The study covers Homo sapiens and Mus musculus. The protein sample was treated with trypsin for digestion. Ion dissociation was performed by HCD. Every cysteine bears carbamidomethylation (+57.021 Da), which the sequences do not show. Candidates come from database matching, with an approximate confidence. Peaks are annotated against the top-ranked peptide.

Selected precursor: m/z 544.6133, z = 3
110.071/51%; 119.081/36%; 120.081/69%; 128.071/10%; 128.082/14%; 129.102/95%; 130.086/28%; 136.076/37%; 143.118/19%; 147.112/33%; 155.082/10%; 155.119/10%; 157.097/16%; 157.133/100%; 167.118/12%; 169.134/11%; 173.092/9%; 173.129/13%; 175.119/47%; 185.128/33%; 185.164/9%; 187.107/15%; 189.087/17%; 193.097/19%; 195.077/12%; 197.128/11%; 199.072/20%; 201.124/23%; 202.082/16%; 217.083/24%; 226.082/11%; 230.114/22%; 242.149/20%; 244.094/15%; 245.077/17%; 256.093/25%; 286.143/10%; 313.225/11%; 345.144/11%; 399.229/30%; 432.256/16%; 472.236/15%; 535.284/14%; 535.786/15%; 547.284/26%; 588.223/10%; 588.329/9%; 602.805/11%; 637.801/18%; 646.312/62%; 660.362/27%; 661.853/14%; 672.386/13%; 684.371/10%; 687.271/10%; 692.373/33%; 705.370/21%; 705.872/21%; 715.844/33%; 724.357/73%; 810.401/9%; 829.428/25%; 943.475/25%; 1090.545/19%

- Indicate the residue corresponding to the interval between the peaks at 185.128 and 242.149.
  The difference is 57.021, which corresponds to glycine (G), residue mass 57.021.

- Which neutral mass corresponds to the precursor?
  The neutral mass is 1630.818 Da, from (m/z − 1.00728) × 3.

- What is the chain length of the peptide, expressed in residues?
  A total of 14 residues.

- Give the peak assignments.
  175.119 y1+; 692.373 y5+; 829.428 y6+; 943.475 y7+; 472.236 y7++; 1090.545 y8+; 646.312 y10++; 724.357 y12++; 185.128 b2+; 242.149 b3+; 637.801 y10-NH3++; 715.844 y12-NH3++; 167.118 b2-H2O+; 157.133 a2+; 129.102 internal-GV-CO; 157.097 internal-GV; 187.107 internal-VS; 202.082 internal-SN; 110.071 imm H; 120.081 imm F

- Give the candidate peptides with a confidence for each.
  ALGVSNFNHFQIER (secure)

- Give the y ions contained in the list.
  y1, y5, y6, y7, y8, y10 and y12.

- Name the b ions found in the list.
  b2 and b3.

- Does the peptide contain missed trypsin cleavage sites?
  No.